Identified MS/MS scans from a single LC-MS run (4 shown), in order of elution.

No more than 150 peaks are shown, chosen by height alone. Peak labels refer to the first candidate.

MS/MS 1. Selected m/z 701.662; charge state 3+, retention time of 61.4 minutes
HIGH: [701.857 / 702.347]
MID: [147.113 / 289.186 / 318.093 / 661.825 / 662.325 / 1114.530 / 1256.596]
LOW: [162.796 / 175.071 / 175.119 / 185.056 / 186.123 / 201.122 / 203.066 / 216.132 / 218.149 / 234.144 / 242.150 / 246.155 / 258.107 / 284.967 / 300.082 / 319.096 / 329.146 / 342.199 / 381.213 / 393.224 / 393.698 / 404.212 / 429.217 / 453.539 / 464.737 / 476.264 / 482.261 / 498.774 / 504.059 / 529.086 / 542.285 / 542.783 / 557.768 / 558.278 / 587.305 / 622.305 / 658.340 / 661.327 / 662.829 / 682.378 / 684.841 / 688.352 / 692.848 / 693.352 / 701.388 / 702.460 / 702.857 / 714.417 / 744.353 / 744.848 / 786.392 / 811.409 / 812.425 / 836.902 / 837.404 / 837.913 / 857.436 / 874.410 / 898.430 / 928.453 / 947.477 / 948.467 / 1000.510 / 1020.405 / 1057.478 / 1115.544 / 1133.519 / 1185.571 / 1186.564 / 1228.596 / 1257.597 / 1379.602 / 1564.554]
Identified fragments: 147.113 y1, 234.144 y2, 381.213 y3, 482.261 y4, 682.378 y6, 811.409 y7, 498.774 y9 2+, 542.285 y10 2+, 744.353 y14 2+, 836.902 y16 2+, 203.066 b2, 318.093 b3, 1020.405 b10, 216.132 y2-H2O, 185.056 b2-H2O, 300.082 b3-H2O, 175.071 a2, 319.096 b3 M+1, 542.783 y10 2+ M+1, 744.848 y14 2+ M+1, 837.404 y16 2+ M+1, 837.913 y16 2+ M+2
Proposed peptides:
* DSDIGKDSSDSGKESITFSK (99%)

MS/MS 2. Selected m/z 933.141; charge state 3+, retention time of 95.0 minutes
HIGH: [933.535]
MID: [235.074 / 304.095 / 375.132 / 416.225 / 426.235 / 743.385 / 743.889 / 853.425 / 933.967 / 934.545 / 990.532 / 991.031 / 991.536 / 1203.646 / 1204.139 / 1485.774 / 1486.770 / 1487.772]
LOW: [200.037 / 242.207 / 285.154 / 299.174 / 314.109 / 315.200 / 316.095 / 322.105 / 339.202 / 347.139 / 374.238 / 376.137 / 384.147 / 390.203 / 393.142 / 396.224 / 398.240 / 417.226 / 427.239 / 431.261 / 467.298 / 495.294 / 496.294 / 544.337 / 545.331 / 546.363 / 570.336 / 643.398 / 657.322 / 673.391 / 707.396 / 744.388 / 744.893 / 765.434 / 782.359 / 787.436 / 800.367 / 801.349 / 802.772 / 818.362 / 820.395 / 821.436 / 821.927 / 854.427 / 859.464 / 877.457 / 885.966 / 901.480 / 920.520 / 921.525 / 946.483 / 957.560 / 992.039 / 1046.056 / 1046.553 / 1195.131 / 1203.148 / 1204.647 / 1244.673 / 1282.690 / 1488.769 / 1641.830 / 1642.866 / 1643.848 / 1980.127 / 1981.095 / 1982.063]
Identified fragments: 416.225 y4, 643.398 y6, 859.464 y8, 946.483 y9, 1244.673 y12, 1485.774 y15, 743.385 y15 2+, 1641.830 y17, 821.436 y17 2+, 990.532 y20 2+, 1203.148 y24 2+, 235.074 b2, 322.105 b3, 393.142 b4, 818.362 b8, 1046.056 y21-NH3 2+, 304.095 b3-H2O, 375.132 b4-H2O, 800.367 b8-H2O, 801.349 b8-NH3, 285.154 internal QGV, 339.202 internal LQP, 396.224 internal PLQG, 398.240 internal LQGV, 426.235 internal PSLQ, 495.294 internal PLQGV, 376.137 b4-H2O M+1, 417.226 y4 M+1, 427.239 internal PSLQ M+1, 496.294 internal PLQGV M+1, 743.889 y15 2+ M+1, 744.388 y15 2+ M+2, 744.893 y15 2+ M+3, 991.031 y20 2+ M+1, 991.536 y20 2+ M+2, 992.039 y20 2+ M+3, 1046.553 y21-NH3 2+ M+1, 1486.770 y15 M+1, 1487.772 y15 M+2, 1488.769 y15 M+3
Proposed peptides:
* SM[+15.9949]SAPSLQPLQGVPSGGLQSSEVKPSGR (90%)

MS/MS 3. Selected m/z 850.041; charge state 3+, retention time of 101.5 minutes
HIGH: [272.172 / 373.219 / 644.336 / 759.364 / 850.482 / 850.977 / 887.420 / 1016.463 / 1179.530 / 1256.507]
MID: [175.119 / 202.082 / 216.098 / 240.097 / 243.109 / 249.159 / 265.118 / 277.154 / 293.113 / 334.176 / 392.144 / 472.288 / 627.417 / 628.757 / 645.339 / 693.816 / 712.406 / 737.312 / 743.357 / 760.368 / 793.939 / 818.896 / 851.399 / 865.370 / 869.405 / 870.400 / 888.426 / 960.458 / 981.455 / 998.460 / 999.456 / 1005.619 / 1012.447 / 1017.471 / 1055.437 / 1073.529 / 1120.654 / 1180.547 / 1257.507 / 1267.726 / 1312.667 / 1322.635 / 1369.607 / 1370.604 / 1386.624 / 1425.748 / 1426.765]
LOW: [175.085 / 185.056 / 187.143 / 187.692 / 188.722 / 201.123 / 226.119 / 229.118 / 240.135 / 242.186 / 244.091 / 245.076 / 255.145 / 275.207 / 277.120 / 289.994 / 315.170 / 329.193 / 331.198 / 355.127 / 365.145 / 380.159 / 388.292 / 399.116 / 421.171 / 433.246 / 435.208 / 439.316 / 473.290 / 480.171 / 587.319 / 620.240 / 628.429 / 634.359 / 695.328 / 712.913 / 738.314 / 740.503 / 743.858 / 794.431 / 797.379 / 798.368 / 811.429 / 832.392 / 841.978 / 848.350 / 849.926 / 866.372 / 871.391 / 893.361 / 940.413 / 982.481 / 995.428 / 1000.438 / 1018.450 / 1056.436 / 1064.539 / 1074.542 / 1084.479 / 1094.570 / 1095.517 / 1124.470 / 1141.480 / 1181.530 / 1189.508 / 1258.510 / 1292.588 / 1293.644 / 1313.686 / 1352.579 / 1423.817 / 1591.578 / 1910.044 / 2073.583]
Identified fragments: 175.119 y1, 272.172 y2, 373.219 y3, 472.288 y4, 587.319 y5, 644.336 y6, 759.364 y7, 887.420 y8, 1016.463 y9, 1179.530 y10, 202.082 b2, 365.145 b3, 480.171 b4, 737.312 b6, 865.370 b7, 1012.447 b8, 1141.480 b9, 1256.507 b10, 628.757 b10 2+, 255.145 y2-NH3, 869.405 y8-H2O, 870.400 y8-NH3, 435.208 y8-H2O 2+, 998.460 y9-H2O, 185.056 b2-NH3, 848.350 b7-NH3, 620.240 b10-NH3 2+, 201.123 internal VT, 216.098 internal QD-CO, 229.118 internal DL, 244.091 internal QD, 245.076 internal ED, 249.159 internal LY-CO, 265.118 internal YE-CO, 277.120 internal FE, 277.154 internal LY, 293.113 internal YE, 392.144 internal FED, 421.171 internal YEQ, 473.290 y4 M+1, 645.339 y6 M+1, 738.314 b6 M+1, 760.368 y7 M+1, 866.372 b7 M+1, 888.426 y8 M+1, 999.456 y9-H2O M+1, 1017.471 y9 M+1, 1257.507 b10 M+1, 1258.510 b10 M+2
Proposed peptides:
* SNYDKEQFEDLYEQDGDVTPR (99%)

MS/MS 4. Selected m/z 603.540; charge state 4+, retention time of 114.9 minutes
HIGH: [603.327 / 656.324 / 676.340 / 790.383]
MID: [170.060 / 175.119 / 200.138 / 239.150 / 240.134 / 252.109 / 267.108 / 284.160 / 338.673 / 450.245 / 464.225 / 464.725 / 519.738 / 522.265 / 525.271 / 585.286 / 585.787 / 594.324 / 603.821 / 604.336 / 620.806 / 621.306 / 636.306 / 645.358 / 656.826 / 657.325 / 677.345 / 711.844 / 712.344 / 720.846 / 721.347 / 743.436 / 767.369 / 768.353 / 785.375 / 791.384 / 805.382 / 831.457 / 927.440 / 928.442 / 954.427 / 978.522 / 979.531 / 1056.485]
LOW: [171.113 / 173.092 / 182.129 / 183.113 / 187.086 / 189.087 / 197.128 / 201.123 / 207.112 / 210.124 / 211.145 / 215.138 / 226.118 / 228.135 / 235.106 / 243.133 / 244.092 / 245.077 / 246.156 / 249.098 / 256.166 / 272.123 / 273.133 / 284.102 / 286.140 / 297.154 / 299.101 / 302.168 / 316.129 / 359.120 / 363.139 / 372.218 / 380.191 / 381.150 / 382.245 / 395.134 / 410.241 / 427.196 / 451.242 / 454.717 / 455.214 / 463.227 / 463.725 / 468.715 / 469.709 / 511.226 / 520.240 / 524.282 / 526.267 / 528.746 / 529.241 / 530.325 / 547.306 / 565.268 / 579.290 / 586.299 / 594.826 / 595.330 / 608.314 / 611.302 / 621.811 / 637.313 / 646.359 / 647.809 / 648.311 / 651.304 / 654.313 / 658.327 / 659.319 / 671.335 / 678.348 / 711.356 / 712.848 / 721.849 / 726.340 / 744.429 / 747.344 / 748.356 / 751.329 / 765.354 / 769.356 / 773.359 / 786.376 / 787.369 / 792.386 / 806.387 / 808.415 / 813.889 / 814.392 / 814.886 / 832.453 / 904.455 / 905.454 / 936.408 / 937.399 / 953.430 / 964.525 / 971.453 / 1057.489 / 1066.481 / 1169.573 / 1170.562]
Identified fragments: 175.119 y1, 246.156 y2, 450.245 y4, 579.290 y5, 676.340 y6, 338.673 y6 2+, 790.383 y7, 927.440 y8, 464.225 y8 2+, 1056.485 y9, 528.746 y9 2+, 1169.573 y10, 585.286 y10 2+, 620.806 y11 2+, 656.324 y12 2+, 720.846 y13 2+, 813.889 y14 2+, 671.335 b6, 785.375 b7, 971.453 b8, 659.319 y6-NH3, 773.359 y7-NH3, 455.214 y8-H2O 2+, 519.738 y9-H2O 2+, 647.809 y12-NH3 2+, 711.844 y13-H2O 2+, 239.150 b2-H2O, 240.134 b2-NH3, 297.154 b3-NH3, 410.241 b4-NH3, 524.282 b5-H2O, 525.271 b5-NH3, 654.313 b6-NH3, 767.369 b7-H2O, 768.353 b7-NH3, 954.427 b8-NH3, 171.113 internal GI, 215.138 internal LE-CO, 243.133 internal LE, 244.092 internal EN, 245.077 internal DE, 249.098 internal EH-H2O, 252.109 internal HN, 256.166 internal AAL, 267.108 internal EH, 272.123 internal EAA, 286.140 internal GID, 316.129 internal WE, 359.120 internal DEN, 363.139 internal EHN-H2O, 380.191 internal LEH, 381.150 internal EHN, 464.725 y8 2+ M+1, 520.240 y9-H2O 2+ M+1, 585.787 y10 2+ M+1, 621.306 y11 2+ M+1, 621.811 y11 2+ M+2, 648.311 y12-NH3 2+ M+1, 656.826 y12 2+ M+1, 657.325 y12 2+ M+2, 677.345 y6 M+1, 678.348 y6 M+2, 712.344 y13-H2O 2+ M+1, 712.848 y13-H2O 2+ M+2, 721.347 y13 2+ M+1, 721.849 y13 2+ M+2, 769.356 b7-NH3 M+1, 786.376 b7 M+1, 791.384 y7 M+1, 792.386 y7 M+2, 814.392 y14 2+ M+1, 928.442 y8 M+1, 1057.489 y9 M+1
Proposed peptides:
* QKGIDENWEAALEHNPEGFAR (99%)

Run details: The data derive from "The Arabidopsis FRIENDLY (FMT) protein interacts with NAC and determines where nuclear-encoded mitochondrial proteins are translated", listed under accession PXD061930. The origin of the sample is Arabidopsis thaliana. Seedlings grown 8 days in liquid medium, labelled 6 h with 100 µM biotin (optionally 1 h cycloheximide pre-treatment); streptavidin purification of biotinylated proteins, on-bead trypsin digestion; EASY-nLC 1000 with Q Exactive Plus. Sample details: material: seedlings; time: 8 days growth, 6 h biotin labelling; medium: liquid medium; extract: streptavidin-purified biotinylated proteins, on-bead trypsin digest. Enzyme: trypsin. Acquisition instrument: Q Exactive Plus.